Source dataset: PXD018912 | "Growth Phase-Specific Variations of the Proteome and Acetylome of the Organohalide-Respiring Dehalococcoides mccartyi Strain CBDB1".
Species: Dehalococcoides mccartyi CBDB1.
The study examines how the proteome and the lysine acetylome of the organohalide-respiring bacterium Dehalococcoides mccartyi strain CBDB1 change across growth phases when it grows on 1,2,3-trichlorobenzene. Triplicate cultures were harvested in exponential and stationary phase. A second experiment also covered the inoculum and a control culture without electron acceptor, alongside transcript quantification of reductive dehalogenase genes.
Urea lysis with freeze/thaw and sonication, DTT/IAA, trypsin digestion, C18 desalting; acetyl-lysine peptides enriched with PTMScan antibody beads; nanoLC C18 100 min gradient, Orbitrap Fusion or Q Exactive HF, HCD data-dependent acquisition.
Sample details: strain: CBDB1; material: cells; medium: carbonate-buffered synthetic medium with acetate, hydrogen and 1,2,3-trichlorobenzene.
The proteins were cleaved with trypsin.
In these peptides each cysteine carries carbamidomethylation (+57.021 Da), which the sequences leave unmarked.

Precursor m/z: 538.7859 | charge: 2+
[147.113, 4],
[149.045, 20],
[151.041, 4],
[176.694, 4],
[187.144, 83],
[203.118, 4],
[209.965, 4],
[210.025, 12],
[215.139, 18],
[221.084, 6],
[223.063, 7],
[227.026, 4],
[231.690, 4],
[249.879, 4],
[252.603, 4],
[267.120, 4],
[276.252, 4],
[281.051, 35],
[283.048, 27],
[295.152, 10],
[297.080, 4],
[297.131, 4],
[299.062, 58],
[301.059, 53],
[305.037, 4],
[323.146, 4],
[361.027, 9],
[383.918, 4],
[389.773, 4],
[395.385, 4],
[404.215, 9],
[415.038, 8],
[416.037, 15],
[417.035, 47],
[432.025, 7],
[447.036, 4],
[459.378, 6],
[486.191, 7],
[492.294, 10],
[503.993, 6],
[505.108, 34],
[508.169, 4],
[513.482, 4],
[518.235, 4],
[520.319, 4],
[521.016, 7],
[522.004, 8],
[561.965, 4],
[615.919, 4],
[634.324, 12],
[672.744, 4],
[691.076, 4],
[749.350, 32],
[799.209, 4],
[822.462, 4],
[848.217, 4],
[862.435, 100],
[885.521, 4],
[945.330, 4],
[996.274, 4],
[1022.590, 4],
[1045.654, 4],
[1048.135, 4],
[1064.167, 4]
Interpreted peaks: 147.113 = y1 +K; 404.215 = y4 +GAE; 634.324 = y6 +MV; 749.350 = y7 +D; 862.435 = y8 +L; 215.139 = b2 +TI; 187.144 = a2
Top candidate: TILDMVGAEK
Confidence: 95%
Modifications: none
Formula: C46H81N11O16S
Monoisotopic mass: 1075.5583 Da
Precursor mass error: -1.0 ppm
Intensity explained: 33%
Cleavages seen: 5 of 9
Measured neutral mass: 1075.557 Da